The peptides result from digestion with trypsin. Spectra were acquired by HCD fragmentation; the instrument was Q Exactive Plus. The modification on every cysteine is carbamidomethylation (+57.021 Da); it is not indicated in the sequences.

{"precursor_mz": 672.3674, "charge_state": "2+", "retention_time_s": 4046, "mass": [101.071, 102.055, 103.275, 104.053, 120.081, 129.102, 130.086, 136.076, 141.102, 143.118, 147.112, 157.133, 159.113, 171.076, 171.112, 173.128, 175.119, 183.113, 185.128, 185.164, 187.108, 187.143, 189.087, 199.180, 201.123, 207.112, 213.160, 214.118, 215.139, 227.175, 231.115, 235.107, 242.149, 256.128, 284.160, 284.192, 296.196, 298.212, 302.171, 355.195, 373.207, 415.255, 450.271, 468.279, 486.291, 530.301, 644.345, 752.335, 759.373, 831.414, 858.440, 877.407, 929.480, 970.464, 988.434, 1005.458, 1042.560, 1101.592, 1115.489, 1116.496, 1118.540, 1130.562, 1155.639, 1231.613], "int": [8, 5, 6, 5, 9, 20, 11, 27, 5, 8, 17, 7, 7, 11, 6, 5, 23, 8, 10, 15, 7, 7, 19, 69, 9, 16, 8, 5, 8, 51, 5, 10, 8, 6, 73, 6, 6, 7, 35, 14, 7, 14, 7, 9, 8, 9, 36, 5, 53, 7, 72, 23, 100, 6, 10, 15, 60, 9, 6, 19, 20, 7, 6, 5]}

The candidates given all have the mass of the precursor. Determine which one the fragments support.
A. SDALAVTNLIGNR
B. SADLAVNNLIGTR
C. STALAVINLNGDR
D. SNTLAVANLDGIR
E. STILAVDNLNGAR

Option E: STILAVDNLNGAR. Count of matched b and y ions: 1 for A, 1 for B, 4 for C, 1 for D and 12 for E.

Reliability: 0.99
Fragment annotation:
| m/z | ion |
|---|---|
| 929.480 | y9 |
| 284.160 | b3-18 |
| 858.440 | y8 |
| 199.180 | internal IL-28 |
| 1042.560 | y10 |
| 759.373 | y7 |
| 227.175 | internal IL |
| 644.345 | y6 |
| 302.171 | b3 |
| 175.119 | y1 |
| 189.087 | b2 |
| 415.255 | b4 |
| 171.076 | b2-18 |
| 185.128 | internal LA |
| 468.279 | b5-18 |
| 530.301 | y5 |
| 143.118 | internal AV-28 |
| 215.139 | internal TI |
| 486.291 | b5 |
| 298.212 | internal ILA |
| 157.133 | internal LA-28 |
| 187.143 | internal TI-28 |
| 1155.639 | y11 |
| 171.112 | internal AV |